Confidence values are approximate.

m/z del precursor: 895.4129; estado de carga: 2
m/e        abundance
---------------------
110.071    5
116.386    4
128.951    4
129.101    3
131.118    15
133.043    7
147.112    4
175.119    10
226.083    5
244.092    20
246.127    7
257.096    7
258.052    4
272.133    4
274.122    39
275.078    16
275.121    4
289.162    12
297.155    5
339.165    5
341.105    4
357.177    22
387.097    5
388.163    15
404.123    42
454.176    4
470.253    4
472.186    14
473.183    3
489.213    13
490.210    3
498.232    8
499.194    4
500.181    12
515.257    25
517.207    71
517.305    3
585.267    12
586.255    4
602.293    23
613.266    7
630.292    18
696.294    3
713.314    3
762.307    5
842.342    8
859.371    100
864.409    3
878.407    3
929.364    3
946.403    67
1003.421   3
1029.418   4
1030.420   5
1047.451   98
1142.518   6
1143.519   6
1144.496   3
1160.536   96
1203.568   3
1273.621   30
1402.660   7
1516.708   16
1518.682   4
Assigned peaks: 175.119: y1 +R; 289.162: y2 +N; 515.257: y4 +PE; 602.293: y5 +S; 859.371: y7 +PC[+57.0215]; 946.403: y8 +S; 1047.451: y9 +T; 1160.536: y10 +L; 1273.621: y11 +I; 1402.660: y12 +E; 1516.708: y13 +N; 274.122: b2 +IC[+57.0215]; 388.163: b3 +N; 517.207: b4 +E; 630.292: b5 +I; 272.133: y2-NH3; 498.232: y4-NH3; 585.267: y5-NH3; 842.342: y7-NH3; 1030.420: y9-NH3; 1142.518: y10-H2O; 1143.519: y10-NH3; 499.194: b4-H2O; 500.181: b4-NH3; 613.266: b5-NH3; 246.127: a2; 489.213: a4; 226.083: NE-H2O internal; 244.092: NE internal; 275.078: C[+57.0215]N internal; 339.165: NEI-H2O internal; 357.177: NEI internal; 404.123: C[+57.0215]NE internal; 133.043: imm. C(cam)
Match: IC[+57.0215]NEILTSPC[+57.0215]SPENR
Confidence in the match: near certain
Modifications: carbamidomethylation on C2 and carbamidomethylation on C10 | Chemical formula: C72H120N22O27S2 | Share of listed intensity explained: 86%

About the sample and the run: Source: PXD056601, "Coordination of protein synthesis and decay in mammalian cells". Species sampled: Mus musculus. Digestion enzyme: trypsin. MS instrument: Orbitrap Exploris 480 | fragmentation: HCD.